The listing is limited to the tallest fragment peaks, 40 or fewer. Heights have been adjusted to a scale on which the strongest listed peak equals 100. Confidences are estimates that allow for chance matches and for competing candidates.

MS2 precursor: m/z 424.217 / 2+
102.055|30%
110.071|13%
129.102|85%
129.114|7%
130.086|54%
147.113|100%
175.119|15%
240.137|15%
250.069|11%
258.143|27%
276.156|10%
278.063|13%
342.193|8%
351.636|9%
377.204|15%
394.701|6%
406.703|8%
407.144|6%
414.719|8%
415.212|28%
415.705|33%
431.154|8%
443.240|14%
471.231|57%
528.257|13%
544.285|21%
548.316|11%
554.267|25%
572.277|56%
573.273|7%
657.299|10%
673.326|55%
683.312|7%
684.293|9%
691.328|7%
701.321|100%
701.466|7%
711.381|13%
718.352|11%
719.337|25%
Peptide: RNAETEK 99%
Modifications: none
Intensity explained: 76%
Protein match: Serine--tRNA ligase (serS, B2UPP6)
Species: Akkermansia muciniphila
Stretches of unproven order: N2-E4
Explained peaks: 102.06 [imm. E] | 129.10 [y1-H2O] | 129.11 [a1] | 130.09 [y1-NH3] | 147.11 [y1] | 258.14 [y2-H2O] | 276.16 [y2] | 377.20 [y3] | 415.21 [prec-H2O++] | 415.71 [prec-NH3++] | 471.23 [b4] | 544.29 [a5] | 554.27 [b5-H2O] | 572.28 [b5] | 673.33 [a6] | 683.31 [b6-H2O] | 684.29 [b6-NH3] | 691.33 [y6] | 701.32 [b6]

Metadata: Sample: Akkermansia muciniphila ATCC BAA-835. Experimental condition: strain: MucT (ATCC BAA-835); material: cells; medium: basal medium; treatment: vehicle control; time: 12 h. Cleaved with trypsin. Mass spectrometer Orbitrap Exploris 480, fragmentation HCD.